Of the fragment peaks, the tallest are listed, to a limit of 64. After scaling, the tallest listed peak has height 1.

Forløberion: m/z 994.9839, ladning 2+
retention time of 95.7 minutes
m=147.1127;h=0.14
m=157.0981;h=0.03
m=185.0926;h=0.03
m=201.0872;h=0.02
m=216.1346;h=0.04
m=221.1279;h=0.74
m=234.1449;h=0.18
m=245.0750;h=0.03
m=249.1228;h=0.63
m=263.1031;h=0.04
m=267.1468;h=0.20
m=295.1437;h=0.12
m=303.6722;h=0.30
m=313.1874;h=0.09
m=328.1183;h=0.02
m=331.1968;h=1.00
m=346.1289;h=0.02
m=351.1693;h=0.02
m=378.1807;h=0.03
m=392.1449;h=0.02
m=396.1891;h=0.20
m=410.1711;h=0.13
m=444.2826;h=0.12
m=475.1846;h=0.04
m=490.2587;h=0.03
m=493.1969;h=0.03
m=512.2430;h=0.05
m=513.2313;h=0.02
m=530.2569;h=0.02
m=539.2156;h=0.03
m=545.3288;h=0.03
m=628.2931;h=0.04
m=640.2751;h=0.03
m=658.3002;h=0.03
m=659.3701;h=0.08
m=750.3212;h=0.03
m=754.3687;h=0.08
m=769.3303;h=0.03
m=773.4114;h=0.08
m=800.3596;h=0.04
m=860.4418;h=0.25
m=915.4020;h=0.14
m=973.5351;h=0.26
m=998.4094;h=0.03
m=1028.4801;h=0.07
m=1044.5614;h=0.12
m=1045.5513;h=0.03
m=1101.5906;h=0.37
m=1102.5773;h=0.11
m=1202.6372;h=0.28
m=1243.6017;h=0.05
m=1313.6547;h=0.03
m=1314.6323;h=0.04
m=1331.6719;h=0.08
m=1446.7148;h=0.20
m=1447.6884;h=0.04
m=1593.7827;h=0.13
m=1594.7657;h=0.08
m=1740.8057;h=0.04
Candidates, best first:
- TFFFDETGALSNNTLPSK (confidence 99%)
Molecular formula: C90H133N21O30; Calculated monoisotopic mass: 1987.9527 Da; Precursor mass error: +0.3 ppm; Intensity explained: 81%; Backbone bonds with an ion: 16 of 17; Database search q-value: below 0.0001; From protein: Glucosyltransferase-SI (gtfC, P13470); Taxon: Streptococcus mutans; Measured neutral mass: 1987.953 Da; Order not fixed by the main ion series: T1-F2
Ions assigned: 147.11: y1, 234.14: y2, 331.20: y3, 444.28: y4, 545.33: y5, 659.37: y6, 773.41: y7, 860.44: y8, 973.54: y9, 1044.56: y10, 1101.59: y11, 1202.64: y12, 1331.67: y13, 1446.71: y14, 1593.78: y15, 249.12: b2, 396.19: b3, 658.30: b5, 216.13: y2-H2O, 313.19: y3-H2O, 1313.65: y13-H2O, 1314.63: y13-NH3, 378.18: b3-H2O, 640.28: b5-H2O, 769.33: b6-H2O, 998.41: b9-H2O, 221.13: a2, 157.10: int. PS-CO, 185.09: int. PS, 245.08: int. DE, 263.10: int. FD, 267.15: int. FF-CO, 295.14: int. FF, 392.14: int. FDE, 410.17: int. FFD, 539.22: int. FFDE

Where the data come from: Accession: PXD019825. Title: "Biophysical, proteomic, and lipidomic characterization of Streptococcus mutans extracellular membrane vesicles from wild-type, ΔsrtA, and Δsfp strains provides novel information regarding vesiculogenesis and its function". The sample was sourced from Streptococcus mutans serotype C. Experimental condition: material: cytoplasmic membrane; medium: Terleckyj defined medium; genotype: wild type. Digestion of the proteins employed trypsin. Instrument | Q Exactive HF.